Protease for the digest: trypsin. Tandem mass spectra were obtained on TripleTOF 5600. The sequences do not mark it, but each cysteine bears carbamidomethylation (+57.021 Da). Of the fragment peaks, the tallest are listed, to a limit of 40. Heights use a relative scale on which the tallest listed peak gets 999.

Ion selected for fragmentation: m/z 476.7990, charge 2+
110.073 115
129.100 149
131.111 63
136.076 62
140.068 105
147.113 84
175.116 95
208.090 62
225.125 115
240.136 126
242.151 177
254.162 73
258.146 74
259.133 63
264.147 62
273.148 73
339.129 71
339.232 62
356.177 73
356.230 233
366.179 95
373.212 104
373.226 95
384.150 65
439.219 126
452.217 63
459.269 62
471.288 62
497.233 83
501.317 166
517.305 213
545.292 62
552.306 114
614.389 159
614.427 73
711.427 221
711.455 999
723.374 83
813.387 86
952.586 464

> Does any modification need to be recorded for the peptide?
No modification to report.

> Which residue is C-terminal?
Arginine, R.

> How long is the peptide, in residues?
8 residues.

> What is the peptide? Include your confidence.
LQPLKPTR
Match confidence: 99%
Competing matches: none close

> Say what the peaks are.
711.455 [y6], 356.230 [y6 2+], 242.151 [b2], 501.317 [y4], 225.125 [b2-NH3], 175.116 [y1], 373.226 [y3]

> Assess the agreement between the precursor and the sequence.
The m/z should be 476.8006 in theory, so the error is -3.3 ppm.

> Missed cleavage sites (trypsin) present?
The peptide contains none.